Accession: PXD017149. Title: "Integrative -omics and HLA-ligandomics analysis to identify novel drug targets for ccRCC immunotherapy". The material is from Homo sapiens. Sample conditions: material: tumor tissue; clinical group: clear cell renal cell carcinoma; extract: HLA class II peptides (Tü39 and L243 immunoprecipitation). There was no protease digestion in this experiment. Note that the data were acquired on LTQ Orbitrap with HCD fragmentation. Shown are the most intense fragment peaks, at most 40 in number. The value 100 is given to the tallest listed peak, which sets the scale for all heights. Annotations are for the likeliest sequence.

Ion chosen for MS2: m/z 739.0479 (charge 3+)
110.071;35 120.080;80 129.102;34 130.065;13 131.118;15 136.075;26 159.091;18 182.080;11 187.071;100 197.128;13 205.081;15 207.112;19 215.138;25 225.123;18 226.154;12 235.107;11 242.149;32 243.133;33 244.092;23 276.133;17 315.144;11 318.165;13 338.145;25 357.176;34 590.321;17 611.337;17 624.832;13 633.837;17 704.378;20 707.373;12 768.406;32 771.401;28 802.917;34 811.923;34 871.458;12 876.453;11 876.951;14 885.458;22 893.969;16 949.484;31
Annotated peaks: y2 +EG at 205.081 | y3 +L at 318.165 | b2 +IQ at 242.149 | b3 +D at 357.176 | b11^2+ at 611.337 | b12^2+ +W at 704.378 | b13^2+ +Q at 768.406 | b14^2+ +S at 811.923 | b15^2+ +F at 885.458 | b16^2+ +Q at 949.484 | y2-H2O at 187.071 | b2-NH3 at 225.123 | b14-H2O^2+ at 802.917 | b15-H2O^2+ at 876.453 | int SF-CO at 207.112 | int LE-CO at 215.138 | int PK at 226.154 | int SF at 235.107 | int LE at 243.133 | int QD at 244.092 | int FQ at 276.133 | int QW at 315.144 | imm(F) at 120.080 | imm(W) at 159.091 | b15-H2O^2+ isotope at 876.951
Ranked matches:
1. IQDPKGNRIAQWQSFQLEG: 0.99
PTMs: none
Molecular formula: C98H151N29O30
Calculated mass: 2214.1182 Da
Mass error: +1.7 ppm
Intensity explained: 70%
Protein: Alpha-2-macroglobulin (A2M, P01023)
Position in protein: 167-185
Taxon: Homo sapiens
Observed mass: 2214.122 Da